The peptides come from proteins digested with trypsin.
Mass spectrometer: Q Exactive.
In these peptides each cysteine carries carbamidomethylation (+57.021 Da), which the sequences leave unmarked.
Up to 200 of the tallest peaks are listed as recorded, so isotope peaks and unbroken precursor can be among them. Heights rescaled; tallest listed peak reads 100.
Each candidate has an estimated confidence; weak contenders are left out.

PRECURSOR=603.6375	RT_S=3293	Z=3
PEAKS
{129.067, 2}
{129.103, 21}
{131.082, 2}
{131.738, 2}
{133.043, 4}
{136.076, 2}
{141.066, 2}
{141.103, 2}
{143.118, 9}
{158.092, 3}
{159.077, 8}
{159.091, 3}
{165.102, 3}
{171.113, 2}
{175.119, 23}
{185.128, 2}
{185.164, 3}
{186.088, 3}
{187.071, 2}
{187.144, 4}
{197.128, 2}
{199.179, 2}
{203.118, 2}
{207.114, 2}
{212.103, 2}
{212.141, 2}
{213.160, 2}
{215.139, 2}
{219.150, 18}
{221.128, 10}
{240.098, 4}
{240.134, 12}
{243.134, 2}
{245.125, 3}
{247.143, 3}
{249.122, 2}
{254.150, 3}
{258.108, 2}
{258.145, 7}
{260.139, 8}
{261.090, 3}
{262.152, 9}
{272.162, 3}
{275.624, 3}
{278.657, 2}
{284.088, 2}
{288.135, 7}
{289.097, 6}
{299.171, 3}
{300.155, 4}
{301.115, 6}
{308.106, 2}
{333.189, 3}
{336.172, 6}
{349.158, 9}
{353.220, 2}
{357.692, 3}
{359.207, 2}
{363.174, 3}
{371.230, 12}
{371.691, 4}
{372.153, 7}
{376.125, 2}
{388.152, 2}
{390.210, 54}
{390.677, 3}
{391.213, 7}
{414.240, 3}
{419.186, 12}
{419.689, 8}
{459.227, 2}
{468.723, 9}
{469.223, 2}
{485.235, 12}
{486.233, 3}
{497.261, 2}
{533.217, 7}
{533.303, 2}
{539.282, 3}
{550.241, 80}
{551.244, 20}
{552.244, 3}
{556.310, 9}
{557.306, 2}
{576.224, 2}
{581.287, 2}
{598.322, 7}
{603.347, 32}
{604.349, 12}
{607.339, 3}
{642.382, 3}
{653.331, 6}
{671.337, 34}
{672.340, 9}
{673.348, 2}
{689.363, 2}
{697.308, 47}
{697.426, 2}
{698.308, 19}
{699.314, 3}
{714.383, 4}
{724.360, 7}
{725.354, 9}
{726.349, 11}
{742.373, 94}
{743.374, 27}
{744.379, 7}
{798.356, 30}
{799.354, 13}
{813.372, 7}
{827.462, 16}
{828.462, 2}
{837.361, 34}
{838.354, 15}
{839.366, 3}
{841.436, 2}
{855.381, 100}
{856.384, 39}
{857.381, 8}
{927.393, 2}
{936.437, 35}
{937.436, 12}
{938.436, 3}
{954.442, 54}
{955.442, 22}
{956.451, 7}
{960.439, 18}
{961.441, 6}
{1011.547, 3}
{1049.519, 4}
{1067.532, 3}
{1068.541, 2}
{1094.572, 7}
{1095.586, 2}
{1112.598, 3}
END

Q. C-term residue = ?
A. Arginine, R.

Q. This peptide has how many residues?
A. Length: 17 residues.

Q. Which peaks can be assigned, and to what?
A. 175.119: y1 +R | 262.152: y2 +S | 333.189: y3 +A | 390.210: y4 +G | 550.241: y5 +C | 275.624: y5(2+) | 697.308: y6 +F | 349.158: y6(2+) | 798.356: y7 +T | 855.381: y8 +G | 954.442: y9 +V | 1067.532: y10 +I | 258.145: b2 +KE | 371.230: b3 +L | 556.310: b5 +GQ | 278.657: b5(2+) | 671.337: b6 +D | 336.172: b6(2+) | 742.373: b7 +A | 371.691: b7(2+) | 1011.547: b10 +IVG | 1112.598: b11 +T | 158.092: y1-17 | 245.125: y2-17 | 533.217: y5-17 | 390.677: y7-18(2+) | 837.361: y8-18 | 838.354: y8-17 | 419.186: y8-18(2+) | 936.437: y9-18 | 468.723: y9-18(2+) | 1049.519: y10-18 | 240.134: b2-18 | 353.220: b3-18 | 539.282: b5-17 | 653.331: b6-18 | 724.360: b7-18 | 725.354: b7-17 | 363.174: b7-17(2+) | 714.383: a7 | 129.067: int GA | 131.082: int GT-28 | 141.066: int GT-18 | 143.118: int LG-28 | 159.077: int GT | 171.113: int LG | 185.128: int AI | 185.164: int IV-28 | 186.088: int GQ | 187.071: int DA | 213.160: int IV | 215.139: int EL-28 | 221.128: int TF-28 | 243.134: int EL | 249.122: int TF | 289.097: int CGA | 299.171: int LGQ | 300.155: int ELG | 301.115: int GQD | 308.106: int FC | 372.153: int GQDA | 133.043: immonium C(cam) | 391.213: y4+i | 419.689: y8-18(2+)+i | 469.223: y9-18(2+)+i | 551.244: y5+i | 552.244: y5+2i | 672.340: b6+i | 673.348: b6+2i | 698.308: y6+i | 699.314: y6+2i | 743.374: b7+i | 744.379: b7+2i | 799.354: y7+i | 856.384: y8+i | 857.381: y8+2i | 937.436: y9-18+i | 938.436: y9-18+2i | 955.442: y9+i | 956.451: y9+2i | 1068.541: y10+i

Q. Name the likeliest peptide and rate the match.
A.
* KELGQDAIVGTFCGASR [0.99]